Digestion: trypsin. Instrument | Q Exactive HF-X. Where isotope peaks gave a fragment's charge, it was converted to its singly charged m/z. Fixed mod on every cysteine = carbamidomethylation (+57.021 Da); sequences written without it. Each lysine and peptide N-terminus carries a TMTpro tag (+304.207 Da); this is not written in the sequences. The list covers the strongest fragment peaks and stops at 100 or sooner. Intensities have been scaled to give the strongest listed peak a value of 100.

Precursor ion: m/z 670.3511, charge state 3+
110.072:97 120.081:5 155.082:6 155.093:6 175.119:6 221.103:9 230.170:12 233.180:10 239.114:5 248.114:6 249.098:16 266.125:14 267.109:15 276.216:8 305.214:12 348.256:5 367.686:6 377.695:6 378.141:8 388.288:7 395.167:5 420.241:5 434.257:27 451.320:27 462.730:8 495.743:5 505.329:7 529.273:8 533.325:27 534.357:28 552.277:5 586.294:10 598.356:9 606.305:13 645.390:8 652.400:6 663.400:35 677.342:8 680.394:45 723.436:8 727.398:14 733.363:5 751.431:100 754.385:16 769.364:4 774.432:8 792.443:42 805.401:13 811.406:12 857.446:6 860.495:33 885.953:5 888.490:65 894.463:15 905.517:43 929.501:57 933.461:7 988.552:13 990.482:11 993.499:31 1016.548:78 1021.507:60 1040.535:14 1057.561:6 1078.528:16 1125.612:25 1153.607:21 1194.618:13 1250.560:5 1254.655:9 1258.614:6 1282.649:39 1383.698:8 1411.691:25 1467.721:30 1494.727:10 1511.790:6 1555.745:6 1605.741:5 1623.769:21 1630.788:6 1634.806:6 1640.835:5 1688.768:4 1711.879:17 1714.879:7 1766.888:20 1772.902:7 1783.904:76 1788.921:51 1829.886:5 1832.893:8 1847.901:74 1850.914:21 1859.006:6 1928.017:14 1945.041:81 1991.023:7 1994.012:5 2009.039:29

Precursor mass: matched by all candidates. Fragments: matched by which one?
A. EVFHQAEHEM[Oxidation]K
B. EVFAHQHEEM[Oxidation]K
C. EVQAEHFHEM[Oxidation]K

B

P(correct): 0.99
Interpreted peaks: 110.072 [H immonium]; 120.081 [F immonium]; 305.214 [tag ion]; 395.167 [internal QHE]; 434.257 [b1]; 451.320 [y1]; 505.329 [a2]; 533.325 [b2]; 534.357 [y2-CH4SO]; 552.277 [y6-H2O++]; 598.356 [y2]; 652.400 [a3]; 663.400 [y3-CH4SO]; 680.394 [b3]; 723.436 [a4]; 727.398 [y3]; 751.431 [b4]; 792.443 [y4-CH4SO]; 860.495 [a5]; 888.490 [b5]; 929.501 [y5-CH4SO]; 988.552 [a6]; 993.499 [y5]; 1016.548 [b6]; 1057.561 [y6-CH4SO]; 1125.612 [a7]; 1153.607 [b7]; 1194.618 [y7-CH4SO]; 1254.655 [a8]; 1258.614 [y7]; 1282.649 [b8]; 1383.698 [a9]; 1411.691 [b9]; 1494.727 [b10-CH4SO]; 1511.790 [y10-CH4SO]; 2009.039 [prec]